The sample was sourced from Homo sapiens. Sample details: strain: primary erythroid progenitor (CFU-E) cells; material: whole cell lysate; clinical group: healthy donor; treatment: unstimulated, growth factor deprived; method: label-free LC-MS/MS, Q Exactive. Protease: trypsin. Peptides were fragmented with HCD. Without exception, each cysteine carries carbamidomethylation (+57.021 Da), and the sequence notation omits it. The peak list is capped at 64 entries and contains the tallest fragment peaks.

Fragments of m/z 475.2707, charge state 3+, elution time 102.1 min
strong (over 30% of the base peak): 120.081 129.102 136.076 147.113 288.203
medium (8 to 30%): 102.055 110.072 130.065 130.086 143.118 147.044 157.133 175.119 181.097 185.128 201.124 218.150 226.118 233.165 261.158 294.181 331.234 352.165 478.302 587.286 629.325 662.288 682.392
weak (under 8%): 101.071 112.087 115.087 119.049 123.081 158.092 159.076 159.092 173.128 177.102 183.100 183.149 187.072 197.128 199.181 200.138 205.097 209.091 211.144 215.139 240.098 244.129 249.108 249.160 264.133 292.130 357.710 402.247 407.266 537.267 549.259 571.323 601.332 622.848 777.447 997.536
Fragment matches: 147.113 (y1), 218.150 (y2), 331.234 (y3), 478.302 (y4), 682.392 (y6), 997.536 (y9), 185.128 (b2), 629.325 (b6), 129.102 (y1-H2O), 130.086 (y1-NH3), 200.138 (y2-H2O), 201.124 (y2-NH3), 157.133 (a2), 601.332 (a6), 352.165 (internal-GFF), 120.081 (immonium F)
Putative peptide: LANKDSIGFFIAK
Chance of being right: 99%
Molecular formula: C67H106N16O18
Precursor error: +2.2 ppm
Bond coverage: 8 of 12
Protein's organism: Homo sapiens
Measured neutral mass: 1422.790 Da